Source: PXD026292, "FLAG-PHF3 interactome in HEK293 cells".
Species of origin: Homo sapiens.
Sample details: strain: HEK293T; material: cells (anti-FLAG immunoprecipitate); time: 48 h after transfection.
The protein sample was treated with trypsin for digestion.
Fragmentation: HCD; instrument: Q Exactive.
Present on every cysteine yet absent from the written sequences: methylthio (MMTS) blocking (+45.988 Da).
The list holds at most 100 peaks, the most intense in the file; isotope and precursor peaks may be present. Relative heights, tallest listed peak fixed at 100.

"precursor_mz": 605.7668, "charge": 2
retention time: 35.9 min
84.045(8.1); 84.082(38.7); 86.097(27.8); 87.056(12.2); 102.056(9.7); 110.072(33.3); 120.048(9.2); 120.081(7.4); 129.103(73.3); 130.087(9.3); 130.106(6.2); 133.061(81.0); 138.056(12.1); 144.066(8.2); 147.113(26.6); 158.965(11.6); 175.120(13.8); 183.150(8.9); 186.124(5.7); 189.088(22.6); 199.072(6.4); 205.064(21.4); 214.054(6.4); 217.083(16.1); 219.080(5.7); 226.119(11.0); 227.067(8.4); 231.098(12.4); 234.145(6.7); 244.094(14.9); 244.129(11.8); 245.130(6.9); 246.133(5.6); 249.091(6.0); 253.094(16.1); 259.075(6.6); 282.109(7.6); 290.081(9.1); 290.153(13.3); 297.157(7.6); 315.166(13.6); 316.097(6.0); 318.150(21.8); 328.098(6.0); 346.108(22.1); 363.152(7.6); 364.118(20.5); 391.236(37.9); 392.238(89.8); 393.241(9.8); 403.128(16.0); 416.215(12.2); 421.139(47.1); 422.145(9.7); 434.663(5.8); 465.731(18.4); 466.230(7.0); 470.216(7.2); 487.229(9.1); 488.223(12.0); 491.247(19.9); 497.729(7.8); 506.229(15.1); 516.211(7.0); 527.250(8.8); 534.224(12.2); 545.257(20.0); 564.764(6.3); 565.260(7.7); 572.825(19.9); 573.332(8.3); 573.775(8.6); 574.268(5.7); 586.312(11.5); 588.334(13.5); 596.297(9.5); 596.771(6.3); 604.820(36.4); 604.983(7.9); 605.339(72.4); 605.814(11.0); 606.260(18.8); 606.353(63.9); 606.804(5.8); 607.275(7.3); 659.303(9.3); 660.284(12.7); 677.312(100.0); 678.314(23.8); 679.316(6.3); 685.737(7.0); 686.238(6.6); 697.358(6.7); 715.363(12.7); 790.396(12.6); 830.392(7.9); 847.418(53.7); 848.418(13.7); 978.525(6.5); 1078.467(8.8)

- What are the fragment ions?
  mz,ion
133.061,y1
363.152,y3
491.247,y4
677.312,y6
790.396,y7
847.418,y8
497.729,y9²⁺
217.083,b2
364.118,b3
421.139,b4
534.224,b5
1078.467,b10
244.094,y2-H2O
659.303,y6-H2O
660.284,y6-NH3
830.392,y8-NH3
465.731,y9-CH4SO²⁺
199.072,b2-H2O
346.108,b3-H2O
403.128,b4-H2O
516.211,b5-H2O
189.088,a2
506.229,a5
315.166,internal ADK
318.150,internal M[Oxidation]GI
416.215,internal ADKT
84.045,imm E-H2O
84.082,imm K-NH3
86.097,imm L/I
87.056,imm N
102.056,imm E
422.145,b4 isotope
466.230,y9-CH4SO²⁺ isotope
678.314,y6 isotope
679.316,y6 2nd isotope
848.418,y8 isotope

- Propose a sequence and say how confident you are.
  {"DTM[Oxidation]GIADKTEN": "very high, 99%"}

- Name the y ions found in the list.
  y1, y3, y4, y6, y7, y8 and y9.

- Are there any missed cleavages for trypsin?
  1; cleavage was missed after K8.